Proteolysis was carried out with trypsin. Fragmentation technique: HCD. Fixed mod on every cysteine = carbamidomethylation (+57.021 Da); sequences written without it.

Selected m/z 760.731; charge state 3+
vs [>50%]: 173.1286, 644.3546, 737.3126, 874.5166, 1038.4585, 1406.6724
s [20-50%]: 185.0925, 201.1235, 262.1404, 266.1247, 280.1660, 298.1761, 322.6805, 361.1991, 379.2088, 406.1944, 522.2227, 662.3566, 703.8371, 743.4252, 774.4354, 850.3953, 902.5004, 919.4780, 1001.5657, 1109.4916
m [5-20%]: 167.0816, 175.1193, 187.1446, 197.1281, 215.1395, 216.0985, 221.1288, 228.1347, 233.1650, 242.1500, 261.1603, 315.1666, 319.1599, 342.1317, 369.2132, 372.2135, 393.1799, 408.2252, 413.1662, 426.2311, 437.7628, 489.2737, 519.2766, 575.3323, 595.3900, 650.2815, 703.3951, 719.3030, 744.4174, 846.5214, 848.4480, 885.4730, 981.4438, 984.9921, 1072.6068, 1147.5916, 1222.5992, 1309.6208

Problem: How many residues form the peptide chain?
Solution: 21 residues.

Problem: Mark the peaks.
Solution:
- y2+ +DK, 262.1404
- y3+ +M, 393.1799
- y4+ +E, 522.2227
- y5+ +Q, 650.2815
- y6+ +S, 737.3126
- y7+ +I, 850.3953
- y8+ +M, 981.4438
- y9+ +G, 1038.4585
- y10+ +A, 1109.4916
- y12+ +SL, 1309.6208
- y13+ +P, 1406.6724
- y13++, 703.8371
- b2+ +HQ, 266.1247
- b3+ +L, 379.2088
- b5+ +PV, 575.3323
- b6+ +S, 662.3566
- b8+ +VI, 874.5166
- b8++, 437.7628
- y6-H2O+, 719.3030
- b3-H2O+, 361.1991
- b6-H2O+, 644.3546
- b6-H2O++, 322.6805
- b7-H2O+, 743.4252
- b7-H2O++, 372.2135
- a8+, 846.5214
- internal PS-H2O, 167.0816
- internal SL-CO, 173.1286
- internal PS, 185.0925
- internal PV, 197.1281
- internal SL, 201.1235
- internal SQ, 216.0985
- internal QL, 242.1500
- internal IPS-H2O, 280.1660
- internal IPS, 298.1761
- internal PSLA, 369.2132

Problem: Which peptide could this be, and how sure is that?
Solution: HQLPVSVIPSLAGMISQEMDK
Confidence in the match: high

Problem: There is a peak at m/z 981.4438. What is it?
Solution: m/z 981.4438 is identified as y8+, representing the last 8 residues (MISQEMDK), charge 1+.

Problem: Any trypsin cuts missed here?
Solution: Count: 0.